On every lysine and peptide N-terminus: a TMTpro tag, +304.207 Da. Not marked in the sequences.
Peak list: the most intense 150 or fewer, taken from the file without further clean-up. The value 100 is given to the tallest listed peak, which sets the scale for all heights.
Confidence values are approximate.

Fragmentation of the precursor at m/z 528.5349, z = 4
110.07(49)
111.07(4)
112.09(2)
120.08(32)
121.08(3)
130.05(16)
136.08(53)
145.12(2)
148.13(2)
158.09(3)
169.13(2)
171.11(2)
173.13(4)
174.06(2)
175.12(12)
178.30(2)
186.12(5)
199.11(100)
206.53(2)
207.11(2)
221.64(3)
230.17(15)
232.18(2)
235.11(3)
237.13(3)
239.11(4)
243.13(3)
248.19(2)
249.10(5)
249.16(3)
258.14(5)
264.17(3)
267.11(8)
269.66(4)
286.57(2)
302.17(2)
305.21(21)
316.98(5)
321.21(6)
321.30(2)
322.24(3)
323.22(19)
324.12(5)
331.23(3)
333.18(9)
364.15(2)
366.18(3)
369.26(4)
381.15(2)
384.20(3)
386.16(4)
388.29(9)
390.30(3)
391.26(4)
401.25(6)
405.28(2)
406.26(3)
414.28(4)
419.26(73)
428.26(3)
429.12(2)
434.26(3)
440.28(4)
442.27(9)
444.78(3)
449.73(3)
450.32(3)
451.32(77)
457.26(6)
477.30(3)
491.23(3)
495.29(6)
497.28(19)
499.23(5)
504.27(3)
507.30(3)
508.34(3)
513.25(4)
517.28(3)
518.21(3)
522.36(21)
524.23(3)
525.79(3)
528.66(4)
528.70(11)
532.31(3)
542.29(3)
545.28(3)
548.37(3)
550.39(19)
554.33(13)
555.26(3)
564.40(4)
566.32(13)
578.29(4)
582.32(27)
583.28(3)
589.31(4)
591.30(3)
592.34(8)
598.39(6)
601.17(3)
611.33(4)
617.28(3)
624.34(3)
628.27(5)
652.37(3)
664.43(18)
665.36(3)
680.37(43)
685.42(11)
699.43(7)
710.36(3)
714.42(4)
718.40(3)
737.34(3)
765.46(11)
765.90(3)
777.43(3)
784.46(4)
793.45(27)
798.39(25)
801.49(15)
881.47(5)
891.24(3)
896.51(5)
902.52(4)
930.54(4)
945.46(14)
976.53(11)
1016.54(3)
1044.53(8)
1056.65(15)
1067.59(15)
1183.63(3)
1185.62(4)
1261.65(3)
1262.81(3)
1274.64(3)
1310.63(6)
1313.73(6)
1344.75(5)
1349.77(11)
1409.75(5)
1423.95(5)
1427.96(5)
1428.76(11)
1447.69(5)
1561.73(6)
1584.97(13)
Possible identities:
- NYTDFVHEHNVK (99%)
Chemical formula: C83[13C]14H145N21[15N]4O27
Calculated mass: 2110.1093 Da
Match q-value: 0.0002
From protein: Isoform 2 of Band 4.1-like protein 5 (Epb41l5, Q8BGS1-2)
Taxon: Mus musculus
Explained peaks: 110.07 H immonium, 111.07 H immonium isotope, 120.08 F immonium, 121.08 F immonium isotope, 136.08 Y immonium, 237.13 int. VH, 239.11 int. HE-CO, 249.10 int. HE-H2O, 267.11 int. HE, 305.21 intact tag, 364.15 int. TDF, 366.18 int. VHE, 381.15 int. EHN, 384.20 int. FVH, 391.26 a1, 401.25 y4 2+, 419.26 b1, 451.32 y1, 499.23 int. DFVH, 513.25 int. FVHE, 518.21 int. HEHN, 525.79 y6-NH3 2+, 550.39 y2, 554.33 a2, 582.32 b2, 591.30 b7 2+, 664.43 y3, 665.36 b3-H2O, 784.46 y4-NH3, 798.39 b4, 801.49 y4, 930.54 y5, 945.46 b5, 1044.53 b6, 1067.59 y6, 1310.63 b8, 1313.73 y8, 1428.76 y9, 1447.69 b9, 1561.73 b10

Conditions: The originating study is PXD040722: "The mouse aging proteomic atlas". Sample source (organism): Mus musculus. Conditions of this sample: strain: C57BL/6J; genotype: wild type; mixed in run: ages 6, 15, 24 and 30 months. Peptides were produced with trypsin as the protease. Analysis was carried out on Orbitrap Fusion Lumos.